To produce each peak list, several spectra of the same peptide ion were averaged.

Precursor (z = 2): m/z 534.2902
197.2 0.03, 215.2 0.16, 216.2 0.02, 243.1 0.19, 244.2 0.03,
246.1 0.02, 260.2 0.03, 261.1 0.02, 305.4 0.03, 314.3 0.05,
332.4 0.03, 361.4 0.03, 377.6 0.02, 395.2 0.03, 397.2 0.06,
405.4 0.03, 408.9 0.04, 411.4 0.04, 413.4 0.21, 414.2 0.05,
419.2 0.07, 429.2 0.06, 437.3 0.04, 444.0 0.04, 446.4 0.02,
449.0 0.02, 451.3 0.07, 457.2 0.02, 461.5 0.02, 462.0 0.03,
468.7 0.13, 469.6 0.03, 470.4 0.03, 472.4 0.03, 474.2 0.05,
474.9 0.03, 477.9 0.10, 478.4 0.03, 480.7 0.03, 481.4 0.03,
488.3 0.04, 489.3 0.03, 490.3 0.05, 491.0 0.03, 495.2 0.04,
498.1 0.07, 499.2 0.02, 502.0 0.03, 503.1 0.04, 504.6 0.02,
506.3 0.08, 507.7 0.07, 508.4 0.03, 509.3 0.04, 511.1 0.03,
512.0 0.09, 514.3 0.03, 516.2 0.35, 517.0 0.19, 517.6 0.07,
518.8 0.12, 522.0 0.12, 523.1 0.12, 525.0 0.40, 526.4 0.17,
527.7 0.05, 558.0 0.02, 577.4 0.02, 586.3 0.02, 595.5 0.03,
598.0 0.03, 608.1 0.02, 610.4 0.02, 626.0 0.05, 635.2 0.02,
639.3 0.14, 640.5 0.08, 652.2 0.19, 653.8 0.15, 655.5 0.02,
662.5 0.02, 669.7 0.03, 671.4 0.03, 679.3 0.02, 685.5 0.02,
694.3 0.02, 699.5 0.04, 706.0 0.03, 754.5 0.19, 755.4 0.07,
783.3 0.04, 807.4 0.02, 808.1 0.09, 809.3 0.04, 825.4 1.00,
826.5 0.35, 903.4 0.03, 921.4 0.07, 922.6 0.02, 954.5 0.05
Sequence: LEADIEHLK
Certainty: firm, 99%
Modifications: none
Chemical formula: C47H78N12O16
Matched intensity: 49%
Cleavages seen: 8 of 8
Protein's organism: Schizosaccharomyces pombe
Order not shown by the fragments: none
Fragment matches: 260.2: y2 | 397.2: y3 | 526.4: y4 | 639.3: y5 | 754.5: y6 | 825.4: y7 | 413.4: y7++ | 954.5: y8 | 477.9: y8++ | 243.1: b2 | 429.2: b4 | 671.4: b6 | 808.1: b7 | 921.4: b8 | 807.4: y7-H2O | 468.7: y8-H2O++ | 903.4: b8-H2O | 215.2: a2 | 525.0: p-H2O++ | 755.4: y6 isotope | 826.5: y7 isotope | 922.6: b8 isotope

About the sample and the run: Source organism: Schizosaccharomyces pombe. Fragmentation type: CID. Fragment masses are of low resolution, good to about 0.5 m/z.